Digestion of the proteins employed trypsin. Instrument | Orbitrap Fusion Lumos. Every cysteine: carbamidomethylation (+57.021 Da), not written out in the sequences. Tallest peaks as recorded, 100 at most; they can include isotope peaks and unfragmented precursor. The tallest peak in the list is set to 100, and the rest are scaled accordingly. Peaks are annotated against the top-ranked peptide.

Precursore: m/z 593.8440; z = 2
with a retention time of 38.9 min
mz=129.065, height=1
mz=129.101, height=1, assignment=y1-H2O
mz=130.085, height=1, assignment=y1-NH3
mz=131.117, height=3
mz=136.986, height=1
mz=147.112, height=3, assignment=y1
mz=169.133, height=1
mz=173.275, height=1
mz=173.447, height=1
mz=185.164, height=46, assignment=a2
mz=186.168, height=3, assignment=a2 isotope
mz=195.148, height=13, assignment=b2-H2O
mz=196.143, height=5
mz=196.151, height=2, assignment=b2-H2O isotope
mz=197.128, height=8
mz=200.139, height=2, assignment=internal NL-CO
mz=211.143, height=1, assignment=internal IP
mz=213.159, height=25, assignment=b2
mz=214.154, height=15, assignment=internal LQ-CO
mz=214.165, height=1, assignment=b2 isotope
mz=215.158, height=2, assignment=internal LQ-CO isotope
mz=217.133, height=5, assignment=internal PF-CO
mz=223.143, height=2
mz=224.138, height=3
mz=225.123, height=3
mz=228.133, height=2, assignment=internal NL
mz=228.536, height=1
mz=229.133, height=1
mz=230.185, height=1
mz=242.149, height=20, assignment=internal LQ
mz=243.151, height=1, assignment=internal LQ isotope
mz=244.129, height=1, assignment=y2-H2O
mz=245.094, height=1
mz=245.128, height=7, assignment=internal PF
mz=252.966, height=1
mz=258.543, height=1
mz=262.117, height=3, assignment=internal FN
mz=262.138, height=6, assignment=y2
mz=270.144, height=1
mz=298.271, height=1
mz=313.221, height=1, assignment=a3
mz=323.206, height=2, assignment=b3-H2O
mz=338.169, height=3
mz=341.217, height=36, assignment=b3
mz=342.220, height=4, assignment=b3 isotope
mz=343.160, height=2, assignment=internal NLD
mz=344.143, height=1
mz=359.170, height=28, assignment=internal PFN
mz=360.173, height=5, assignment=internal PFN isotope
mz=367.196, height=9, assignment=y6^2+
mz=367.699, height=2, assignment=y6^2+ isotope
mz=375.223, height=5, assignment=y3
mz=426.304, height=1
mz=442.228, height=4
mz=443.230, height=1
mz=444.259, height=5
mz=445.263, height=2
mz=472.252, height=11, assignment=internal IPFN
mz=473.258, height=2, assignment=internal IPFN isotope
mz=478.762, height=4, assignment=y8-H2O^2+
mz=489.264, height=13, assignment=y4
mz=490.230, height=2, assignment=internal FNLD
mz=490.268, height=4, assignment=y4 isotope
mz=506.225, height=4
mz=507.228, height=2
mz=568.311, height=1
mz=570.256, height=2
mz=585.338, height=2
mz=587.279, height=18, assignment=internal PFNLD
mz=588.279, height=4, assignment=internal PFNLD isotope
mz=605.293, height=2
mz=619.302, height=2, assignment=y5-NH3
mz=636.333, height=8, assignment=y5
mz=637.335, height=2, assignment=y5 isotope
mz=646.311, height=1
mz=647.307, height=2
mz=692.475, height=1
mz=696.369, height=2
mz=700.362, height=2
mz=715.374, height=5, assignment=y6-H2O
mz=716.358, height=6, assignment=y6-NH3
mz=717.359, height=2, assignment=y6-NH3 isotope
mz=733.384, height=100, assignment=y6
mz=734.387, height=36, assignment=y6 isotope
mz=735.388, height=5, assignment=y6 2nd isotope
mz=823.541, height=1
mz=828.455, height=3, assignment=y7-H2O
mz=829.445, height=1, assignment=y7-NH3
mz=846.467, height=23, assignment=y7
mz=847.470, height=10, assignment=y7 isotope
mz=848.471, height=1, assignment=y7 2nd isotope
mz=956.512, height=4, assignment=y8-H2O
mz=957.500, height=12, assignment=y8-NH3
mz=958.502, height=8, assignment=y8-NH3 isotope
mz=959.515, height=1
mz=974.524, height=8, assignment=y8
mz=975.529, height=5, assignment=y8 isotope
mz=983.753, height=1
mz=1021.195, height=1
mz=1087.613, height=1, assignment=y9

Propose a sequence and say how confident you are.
{"VLQIPFNLDK": "99%"}